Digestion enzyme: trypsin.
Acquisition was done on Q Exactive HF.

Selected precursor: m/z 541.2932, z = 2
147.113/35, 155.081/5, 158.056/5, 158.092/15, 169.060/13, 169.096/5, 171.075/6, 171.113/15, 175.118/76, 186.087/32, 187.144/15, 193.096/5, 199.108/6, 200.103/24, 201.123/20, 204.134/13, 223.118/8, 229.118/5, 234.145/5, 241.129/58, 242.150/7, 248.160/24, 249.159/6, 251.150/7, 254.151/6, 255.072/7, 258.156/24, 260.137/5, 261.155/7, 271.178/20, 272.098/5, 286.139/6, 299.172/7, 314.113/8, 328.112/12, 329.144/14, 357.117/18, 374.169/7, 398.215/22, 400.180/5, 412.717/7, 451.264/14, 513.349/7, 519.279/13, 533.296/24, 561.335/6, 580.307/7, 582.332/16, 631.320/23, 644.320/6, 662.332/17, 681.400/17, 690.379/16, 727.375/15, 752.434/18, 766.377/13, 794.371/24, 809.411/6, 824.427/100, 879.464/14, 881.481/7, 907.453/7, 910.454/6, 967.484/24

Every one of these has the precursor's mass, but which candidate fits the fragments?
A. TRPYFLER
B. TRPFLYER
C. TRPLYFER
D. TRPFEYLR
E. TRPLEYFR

Selected: D, TRPFEYLR. Matched b and y ions stand at 6 for A, 7 for B, 6 for C, 10 for D and 7 for E.

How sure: 0.99
Interpreted peaks:
ion	m/z
y1-NH3	158.092
y1	175.118
b2-NH3	241.129
b2	258.156
y2-NH3	271.178
int(PFE)	374.169
y6 2+	412.717
y3	451.264
y4	580.307
b5	631.320
y5	727.375
b6	794.371
y6	824.427
a7	879.464
b7	907.453